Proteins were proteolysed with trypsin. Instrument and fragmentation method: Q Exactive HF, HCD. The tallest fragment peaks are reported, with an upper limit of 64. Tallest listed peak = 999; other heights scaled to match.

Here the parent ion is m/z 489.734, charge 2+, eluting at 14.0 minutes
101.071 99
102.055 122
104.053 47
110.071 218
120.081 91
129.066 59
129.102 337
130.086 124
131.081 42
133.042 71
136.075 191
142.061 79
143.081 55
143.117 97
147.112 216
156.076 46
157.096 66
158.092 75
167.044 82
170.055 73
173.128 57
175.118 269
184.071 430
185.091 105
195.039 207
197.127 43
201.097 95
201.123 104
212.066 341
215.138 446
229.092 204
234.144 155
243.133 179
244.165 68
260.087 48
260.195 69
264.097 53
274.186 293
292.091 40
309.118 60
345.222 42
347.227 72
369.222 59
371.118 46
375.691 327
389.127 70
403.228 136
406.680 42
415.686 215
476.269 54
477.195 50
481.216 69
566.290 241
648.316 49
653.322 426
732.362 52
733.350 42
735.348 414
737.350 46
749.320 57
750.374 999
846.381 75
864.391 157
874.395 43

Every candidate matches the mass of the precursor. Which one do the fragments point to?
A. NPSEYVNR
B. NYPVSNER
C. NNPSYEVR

Answer: C, NNPSYEVR.

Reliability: 99%
What each peak is: 175.118: y1 | 274.186: y2 | 403.228: y3 | 566.290: y4 | 653.322: y5 | 750.374: y6 | 375.691: y6^2+ | 229.092: b2 | 158.092: y1-NH3 | 732.362: y6-H2O | 733.350: y6-NH3 | 212.066: b2-NH3 | 309.118: b3-NH3 | 201.097: a2 | 481.216: precursor-NH3^2+ | 157.096: int. PS-CO | 185.091: int. PS | 477.195: int. PSYE | 102.055: imm(E) | 136.075: imm(Y)